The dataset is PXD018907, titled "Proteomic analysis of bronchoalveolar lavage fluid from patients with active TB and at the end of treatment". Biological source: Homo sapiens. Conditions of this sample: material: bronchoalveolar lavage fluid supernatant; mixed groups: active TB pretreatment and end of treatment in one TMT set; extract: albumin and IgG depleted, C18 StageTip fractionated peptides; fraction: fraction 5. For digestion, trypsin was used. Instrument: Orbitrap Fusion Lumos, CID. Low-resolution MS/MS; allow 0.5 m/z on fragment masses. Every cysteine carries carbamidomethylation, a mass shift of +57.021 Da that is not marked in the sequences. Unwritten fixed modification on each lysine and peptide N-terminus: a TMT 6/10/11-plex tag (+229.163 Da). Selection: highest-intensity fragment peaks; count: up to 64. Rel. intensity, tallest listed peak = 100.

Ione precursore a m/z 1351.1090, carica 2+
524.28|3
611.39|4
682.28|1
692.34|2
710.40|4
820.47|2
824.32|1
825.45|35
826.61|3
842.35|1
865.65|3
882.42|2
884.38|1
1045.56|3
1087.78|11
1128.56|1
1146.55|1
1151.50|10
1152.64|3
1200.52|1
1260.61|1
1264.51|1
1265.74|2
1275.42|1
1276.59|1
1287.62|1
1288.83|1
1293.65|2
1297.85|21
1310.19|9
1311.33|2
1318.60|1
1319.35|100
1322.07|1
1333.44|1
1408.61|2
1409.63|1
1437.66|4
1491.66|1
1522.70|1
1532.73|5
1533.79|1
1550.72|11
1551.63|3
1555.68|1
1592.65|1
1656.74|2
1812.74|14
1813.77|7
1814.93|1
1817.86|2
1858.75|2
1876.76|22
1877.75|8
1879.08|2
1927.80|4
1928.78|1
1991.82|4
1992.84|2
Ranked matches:
1. MYSVN(deam)GYTFGSLPGLSM(ox)CAEDR, probability 0.99
Elemental formula: C113[13C]4H178N27[15N]O39S3
Error: -1.4 ppm
Explained intensity: 40%
Cleavages seen: 11 of 21
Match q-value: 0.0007
Protein's organism: Homo sapiens
Order not fixed by the main ion series: M1-Y2, G10-S11, P13-L15, S16-R22
Peak identities:
825.45 → b_5
1876.76 → y_17
1550.72 → b_12
1151.50 → y_10
1877.75 → y_17 isotope
1532.73 → b_12-H2O
710.40 → b_4
1991.82 → y_18
1437.66 → b_11
611.39 → b_3
826.61 → b_5 isotope
1551.63 → b_12 isotope
1152.64 → y_10 isotope
524.28 → b_2
1045.56 → b_7
1992.84 → y_18 isotope
1817.86 → b_15
1293.65 → b_9
1656.74 → y_15
692.34 → b_4-H2O
882.42 → b_6
1146.55 → b_8
884.38 → y_7
1128.56 → b_8-H2O